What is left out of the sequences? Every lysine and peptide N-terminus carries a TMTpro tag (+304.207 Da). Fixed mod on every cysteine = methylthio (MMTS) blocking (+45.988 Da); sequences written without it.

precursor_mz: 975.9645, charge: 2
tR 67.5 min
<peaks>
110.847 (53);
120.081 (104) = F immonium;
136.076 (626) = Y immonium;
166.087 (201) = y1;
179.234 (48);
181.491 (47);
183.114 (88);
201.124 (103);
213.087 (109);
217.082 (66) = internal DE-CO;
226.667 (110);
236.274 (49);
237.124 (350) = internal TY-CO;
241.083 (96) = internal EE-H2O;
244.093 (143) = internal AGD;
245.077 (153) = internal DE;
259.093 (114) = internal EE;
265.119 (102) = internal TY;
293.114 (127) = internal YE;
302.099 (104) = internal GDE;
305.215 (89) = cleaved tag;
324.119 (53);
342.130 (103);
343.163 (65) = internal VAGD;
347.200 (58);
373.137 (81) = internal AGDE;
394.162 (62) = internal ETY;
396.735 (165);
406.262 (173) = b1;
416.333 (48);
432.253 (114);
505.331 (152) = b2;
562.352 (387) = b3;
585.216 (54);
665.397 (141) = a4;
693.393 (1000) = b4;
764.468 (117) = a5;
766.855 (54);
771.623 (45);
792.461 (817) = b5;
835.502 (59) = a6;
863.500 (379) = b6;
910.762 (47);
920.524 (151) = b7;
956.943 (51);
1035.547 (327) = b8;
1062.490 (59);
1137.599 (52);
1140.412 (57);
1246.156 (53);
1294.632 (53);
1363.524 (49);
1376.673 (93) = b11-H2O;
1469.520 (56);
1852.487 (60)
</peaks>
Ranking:
- TVGMVAGDEETYEVF: 0.99
Modified residues: only the fixed ones | Formula: C80[13C]7H132N16[15N]2O30S | Monoisotopic mass: 1949.9253 Da | Precursor mass error: -5.6 ppm | Bond coverage: 9 of 14 | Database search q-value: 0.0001 | Protein match: Creatine kinase U-type, mitochondrial (CKMT1A, P12532) | Location: 104-118 | Organism: Homo sapiens | Measured neutral mass: 1949.914 Da | Order not fixed by the main ion series: E9-V14

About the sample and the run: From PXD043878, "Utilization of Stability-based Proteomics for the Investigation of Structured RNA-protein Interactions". The biological material was derived from Homo sapiens. The peptides come from proteins digested with trypsin. The instrument in this experiment was Orbitrap Exploris 480; ions were fragmented by HCD.